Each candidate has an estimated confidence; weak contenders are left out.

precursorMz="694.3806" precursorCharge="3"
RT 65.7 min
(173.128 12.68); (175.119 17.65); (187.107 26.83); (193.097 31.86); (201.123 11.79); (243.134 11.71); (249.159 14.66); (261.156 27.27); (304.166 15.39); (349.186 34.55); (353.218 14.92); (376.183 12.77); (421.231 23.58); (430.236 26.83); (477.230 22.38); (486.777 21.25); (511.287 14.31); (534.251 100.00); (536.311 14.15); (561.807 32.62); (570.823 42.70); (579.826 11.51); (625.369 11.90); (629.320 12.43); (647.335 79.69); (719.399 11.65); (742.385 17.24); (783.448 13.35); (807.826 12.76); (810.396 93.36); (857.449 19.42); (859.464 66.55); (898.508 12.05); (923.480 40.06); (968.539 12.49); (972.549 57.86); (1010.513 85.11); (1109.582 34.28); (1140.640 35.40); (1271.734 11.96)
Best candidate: YK[+57.0215]PGVVSALVSLYLGTDNK - 0.50 / [+57.0215]-YKPGVVSALVSLYLGTDNK - 0.20
Precursor neutral mass: 2080.120 Da
Peak labels, assuming the first: 261.156 (y2), 376.183 (y3), 477.230 (y4), 534.251 (y5), 647.335 (y6), 810.396 (y7), 923.480 (y8), 1010.513 (y9), 1109.582 (y10), 349.186 (b2), 859.464 (b8), 430.236 (b8^2), 972.549 (b9), 486.777 (b9^2), 536.311 (b10^2), 579.826 (b11^2), 1271.734 (b12), 629.320 (y6-H2O), 421.231 (b8-H2O^2), 1140.640 (b11-H2O), 570.823 (b11-H2O^2), 173.128 (internal SL-CO), 187.107 (internal VS), 201.123 (internal SL), 353.218 (internal PGVV), 511.287 (internal PGVVSA)

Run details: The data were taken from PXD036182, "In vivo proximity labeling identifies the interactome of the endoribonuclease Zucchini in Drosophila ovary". Sample origin: Drosophila melanogaster. The sample: material: ovary; extract: streptavidin-enriched biotinylated peptides. Protease: trypsin. Note that the data were acquired on Orbitrap Eclipse with HCD fragmentation.